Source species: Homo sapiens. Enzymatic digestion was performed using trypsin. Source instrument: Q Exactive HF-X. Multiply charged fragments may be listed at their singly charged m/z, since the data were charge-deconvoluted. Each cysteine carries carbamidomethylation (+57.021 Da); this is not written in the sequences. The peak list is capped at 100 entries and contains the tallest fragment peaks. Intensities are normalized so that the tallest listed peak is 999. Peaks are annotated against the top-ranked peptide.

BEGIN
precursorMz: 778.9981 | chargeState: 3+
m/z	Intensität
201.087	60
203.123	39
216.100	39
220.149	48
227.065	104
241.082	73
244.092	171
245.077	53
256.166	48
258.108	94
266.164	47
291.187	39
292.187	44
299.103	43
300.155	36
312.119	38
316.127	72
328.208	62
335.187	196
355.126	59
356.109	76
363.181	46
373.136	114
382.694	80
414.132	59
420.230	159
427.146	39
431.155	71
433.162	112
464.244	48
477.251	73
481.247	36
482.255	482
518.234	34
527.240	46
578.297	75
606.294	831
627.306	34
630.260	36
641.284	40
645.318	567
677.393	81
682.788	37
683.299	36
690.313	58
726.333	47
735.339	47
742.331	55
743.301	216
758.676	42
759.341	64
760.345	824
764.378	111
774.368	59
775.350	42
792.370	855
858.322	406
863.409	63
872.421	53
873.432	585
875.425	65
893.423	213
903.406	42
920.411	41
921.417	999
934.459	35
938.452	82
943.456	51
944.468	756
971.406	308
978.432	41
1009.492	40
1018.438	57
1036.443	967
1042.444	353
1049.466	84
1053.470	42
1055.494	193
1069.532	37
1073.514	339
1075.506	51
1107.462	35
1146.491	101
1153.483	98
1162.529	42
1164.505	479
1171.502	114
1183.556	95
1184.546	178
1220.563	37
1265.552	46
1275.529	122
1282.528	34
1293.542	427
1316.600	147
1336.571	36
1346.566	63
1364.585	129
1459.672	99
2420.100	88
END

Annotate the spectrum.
[(266.164, "y2"), (433.162, "y3"), (743.301, "y5"), (858.322, "y6"), (971.406, "y7"), (1042.444, "y8"), (220.149, "b2"), (291.187, "b3"), (420.230, "b4"), (477.251, "b5"), (606.294, "b6"), (792.370, "b7"), (921.417, "b8"), (1036.443, "b9"), (1164.505, "b10"), (1293.542, "b11"), (1364.585, "b12"), (682.788, "b12^2"), (335.187, "y3-98"), (482.255, "y4-98"), (645.318, "y5-98"), (760.345, "y6-98"), (873.432, "y7-98"), (944.468, "y8-98"), (1073.514, "y9-98"), (1153.483, "y9-18"), (1282.528, "y10-17"), (1316.600, "y11-98"), (203.123, "b2-17"), (774.368, "b7-18"), (775.350, "b7-17"), (903.406, "b8-18"), (1018.438, "b9-18"), (1146.491, "b10-18"), (1275.529, "b11-18"), (1346.566, "b12-18"), (578.297, "a6"), (764.378, "a7"), (893.423, "a8"), (1265.552, "a11"), (201.087, "internal AE"), (216.100, "internal DQ-28"), (227.065, "internal ED-18"), (244.092, "internal DQ"), (245.077, "internal ED"), (258.108, "internal QE"), (300.155, "internal ALD"), (316.127, "internal EW"), (355.126, "internal EDQ-18"), (373.136, "internal EDQ"), (431.155, "internal WED")]

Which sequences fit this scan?
GR[Label:13C(6)]AEGEWEDQEALDYFS[Phospho]DK[Label:2H(4)]
How sure: 99%

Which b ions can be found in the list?
b2, b3, b4, b5, b6, b7, b8, b9, b10, b11 and b12.

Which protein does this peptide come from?
Bcl-2-associated transcription factor 1 (BCLAF1, Q9NYF8), residues 369 to 387.

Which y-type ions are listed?
y2, y3, y5, y6, y7 and y8.

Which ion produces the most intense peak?
The ion at m/z 921.417 is b8, corresponding to the first 8 residues (GRAEGEWE), charge 1+.